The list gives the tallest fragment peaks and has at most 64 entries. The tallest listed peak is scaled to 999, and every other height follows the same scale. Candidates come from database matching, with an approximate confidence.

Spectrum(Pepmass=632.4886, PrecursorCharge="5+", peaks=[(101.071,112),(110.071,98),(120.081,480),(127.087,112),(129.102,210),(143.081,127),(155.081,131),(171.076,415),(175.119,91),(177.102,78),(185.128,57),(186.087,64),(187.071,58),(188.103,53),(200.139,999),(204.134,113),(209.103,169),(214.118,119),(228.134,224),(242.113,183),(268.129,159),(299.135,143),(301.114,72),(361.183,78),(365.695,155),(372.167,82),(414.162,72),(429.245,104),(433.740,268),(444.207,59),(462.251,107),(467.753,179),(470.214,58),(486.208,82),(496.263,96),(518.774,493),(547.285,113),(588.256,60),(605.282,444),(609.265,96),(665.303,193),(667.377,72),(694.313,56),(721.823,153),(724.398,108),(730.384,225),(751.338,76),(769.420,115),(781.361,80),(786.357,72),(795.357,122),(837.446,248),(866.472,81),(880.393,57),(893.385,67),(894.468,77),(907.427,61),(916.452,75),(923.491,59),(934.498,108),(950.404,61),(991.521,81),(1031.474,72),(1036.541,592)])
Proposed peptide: GGP[+15.9949]GERGEHGPP[+15.9949]GPAGFP[+15.9949]GAP[+15.9949]GQNGEP[+15.9949]GAKGER
Estimated confidence: doubtful
Annotated peaks: 101.071 (immonium Q), 110.071 (immonium H), 120.081 (immonium F), 175.119 (y1), 361.183 (y3), 365.695 (y7++), 414.162 (b5), 609.265 (b13++), 721.823 (b16++), 730.384 (y7), 786.357 (b17-H2O++), 795.357 (b17++), 880.393 (b19++), 893.385 (b9), 916.452 (y9), 950.404 (b10)

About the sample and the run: Species in the dataset: Homo sapiens and Mus musculus. Sample conditions: strain: HEp3; material: tumor xenograft; health: head and neck squamous cell carcinoma; tumor state: proliferative; extract: decellularized ECM-enriched insoluble fraction. Proteins were cut into peptides with trypsin. Measured on LTQ Orbitrap Velos.